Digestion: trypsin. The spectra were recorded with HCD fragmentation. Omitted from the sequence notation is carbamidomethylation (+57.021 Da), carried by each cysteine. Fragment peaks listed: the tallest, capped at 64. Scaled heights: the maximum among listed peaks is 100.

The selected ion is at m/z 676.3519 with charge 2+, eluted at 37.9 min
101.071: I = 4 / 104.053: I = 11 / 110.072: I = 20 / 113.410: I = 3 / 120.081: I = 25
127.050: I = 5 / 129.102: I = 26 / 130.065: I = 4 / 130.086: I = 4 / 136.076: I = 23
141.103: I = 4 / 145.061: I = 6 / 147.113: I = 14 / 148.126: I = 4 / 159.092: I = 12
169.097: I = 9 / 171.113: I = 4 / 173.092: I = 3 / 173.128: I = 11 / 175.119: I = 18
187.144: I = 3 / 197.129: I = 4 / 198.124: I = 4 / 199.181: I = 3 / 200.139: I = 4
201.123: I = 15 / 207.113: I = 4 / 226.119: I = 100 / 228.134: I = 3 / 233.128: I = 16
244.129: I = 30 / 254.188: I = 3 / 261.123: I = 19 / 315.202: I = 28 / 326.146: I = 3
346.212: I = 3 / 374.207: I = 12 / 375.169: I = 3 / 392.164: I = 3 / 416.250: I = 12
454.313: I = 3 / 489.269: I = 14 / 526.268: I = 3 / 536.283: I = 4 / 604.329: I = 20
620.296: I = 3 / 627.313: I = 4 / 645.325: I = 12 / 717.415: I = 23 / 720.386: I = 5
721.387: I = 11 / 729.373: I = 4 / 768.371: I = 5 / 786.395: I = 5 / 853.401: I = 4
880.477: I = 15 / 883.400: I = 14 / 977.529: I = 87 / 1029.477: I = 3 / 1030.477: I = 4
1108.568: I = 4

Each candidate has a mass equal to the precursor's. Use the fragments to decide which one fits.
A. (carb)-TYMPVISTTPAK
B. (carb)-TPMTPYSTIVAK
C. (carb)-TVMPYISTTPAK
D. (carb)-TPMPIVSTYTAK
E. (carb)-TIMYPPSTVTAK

(carb)-TVMPYISTTPAK, option C. In terms of matched b and y ions, the counts are 6 for A, 3 for B, 12 for C, 3 for D and 3 for E.

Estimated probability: 0.85
Ion assignments: 147.113 = y1, 315.202 = y3, 416.250 = y4, 604.329 = y6, 717.415 = y7, 880.477 = y8, 977.529 = y9, 489.269 = y9^2+, 1108.568 = y10, 145.061 = b1, 244.129 = b2, 375.169 = b3, 129.102 = y1-H2O, 130.086 = y1-NH3, 200.139 = y2-H2O, 201.123 = y2-NH3, 226.119 = b2-H2O, 141.103 = internal PA-CO, 169.097 = internal PA, 233.128 = internal PY-CO, 261.123 = internal PY, 374.207 = internal PYI, 392.164 = internal MPY, 104.053 = imm(M), 136.076 = imm(Y)